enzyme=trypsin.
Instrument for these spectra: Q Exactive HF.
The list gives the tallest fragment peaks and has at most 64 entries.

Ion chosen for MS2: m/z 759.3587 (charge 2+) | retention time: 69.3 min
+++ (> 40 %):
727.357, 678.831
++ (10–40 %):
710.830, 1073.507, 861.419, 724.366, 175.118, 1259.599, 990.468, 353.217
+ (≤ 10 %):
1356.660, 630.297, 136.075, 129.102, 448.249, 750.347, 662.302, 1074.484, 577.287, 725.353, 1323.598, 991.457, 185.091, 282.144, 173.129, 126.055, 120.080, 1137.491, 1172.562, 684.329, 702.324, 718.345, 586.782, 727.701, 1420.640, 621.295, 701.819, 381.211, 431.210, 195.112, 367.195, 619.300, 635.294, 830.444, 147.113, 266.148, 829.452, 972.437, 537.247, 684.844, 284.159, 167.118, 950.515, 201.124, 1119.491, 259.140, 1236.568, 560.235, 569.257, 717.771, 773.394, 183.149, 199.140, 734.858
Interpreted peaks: 175.118 y1, 448.249 y4, 577.287 y5, 724.366 y6, 861.419 y7, 431.210 y7(2+), 990.468 y8, 1137.491 y9, 569.257 y9(2+), 1236.568 y10, 1323.598 y11, 662.302 y11(2+), 1420.640 y12, 710.830 y12(2+), 195.112 b2, 282.144 b3, 381.211 b4, 259.140 y2-NH3, 972.437 y8-H2O, 1119.491 y9-H2O, 1172.562 y10-CH4SO, 1259.599 y11-CH4SO, 678.831 y12-CH4SO(2+), 701.819 y12-H2O(2+), 702.324 y12-NH3(2+), 167.118 a2, 353.217 a4, 727.357 precursor-CH4SO(2+), 750.347 precursor-H2O(2+), 266.148 int(PSV-H2O), 284.159 int(PSV), 560.235 int(PSVM[+15.9949]E), 120.080 immonium F
Plausible peptides:
#1 PPSVM[+15.9949]EHFETATR (99%)
Modifications: oxidation on M5; Molecular formula: C65H100N18O22S; Explained intensity: 70%; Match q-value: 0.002; Measured neutral mass: 1516.703 Da; Peptide ends: one end was not made by the enzyme; Residues the ladder does not order: T10-T12